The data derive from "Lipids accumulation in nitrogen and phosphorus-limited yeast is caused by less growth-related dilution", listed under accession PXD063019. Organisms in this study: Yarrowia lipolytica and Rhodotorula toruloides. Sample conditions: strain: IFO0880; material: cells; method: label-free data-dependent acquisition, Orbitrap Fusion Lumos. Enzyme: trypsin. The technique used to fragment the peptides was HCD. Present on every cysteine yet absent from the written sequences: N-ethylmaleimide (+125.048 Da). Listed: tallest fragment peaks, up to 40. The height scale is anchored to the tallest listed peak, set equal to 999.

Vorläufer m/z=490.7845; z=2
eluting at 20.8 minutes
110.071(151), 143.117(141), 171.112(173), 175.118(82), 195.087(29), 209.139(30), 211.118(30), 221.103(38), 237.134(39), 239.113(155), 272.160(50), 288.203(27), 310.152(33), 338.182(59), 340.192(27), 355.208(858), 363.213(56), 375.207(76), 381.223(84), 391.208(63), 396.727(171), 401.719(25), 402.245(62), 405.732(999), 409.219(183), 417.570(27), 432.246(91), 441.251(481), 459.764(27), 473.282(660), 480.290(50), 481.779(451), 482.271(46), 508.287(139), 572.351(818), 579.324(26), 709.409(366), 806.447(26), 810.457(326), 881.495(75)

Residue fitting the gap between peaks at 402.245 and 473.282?
Peak-to-peak difference 71.037; matches alanine (A), residue mass 71.037.

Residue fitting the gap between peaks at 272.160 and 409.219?
The distance between the peaks is 137.059, which fits the residue mass of histidine (H), 137.059.

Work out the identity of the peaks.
{"immonium H": 110.07, "a2": 143.12, "b2": 171.11, "y1": 175.12, "internal-HV-CO": 209.14, "internal-TH-CO": 211.12, "internal-TH-H2O": 221.10, "internal-HV": 237.13, "internal-TH": 239.11, "b3": 272.16, "y2": 288.20, "internal-ATH": 310.15, "b7-H2O^2": 338.18, "y6^2": 355.21, "a4": 381.22, "b4-H2O": 391.21, "y7-H2O^2": 396.73, "y3": 402.25, "y7^2": 405.73, "b4": 409.22, "y8-H2O^2": 432.25, "y8^2": 441.25, "y4": 473.28, "a5": 480.29, "parent-H2O^2": 481.78, "parent-NH3^2": 482.27, "b5": 508.29, "y5": 572.35, "b6": 579.32, "y6": 709.41, "b8": 806.45, "y7": 810.46, "y8": 881.50}

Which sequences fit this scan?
{"VATHVANIR": "confident"}

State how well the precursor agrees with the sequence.
The calculated m/z comes out at 490.7854, for an error of -1.9 ppm.

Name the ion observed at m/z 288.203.
The identity of the m/z 288.203 peak is y2: the last 2 residues (IR), charge 1+.

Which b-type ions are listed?
b2, b3, b4, b5, b6 and b8.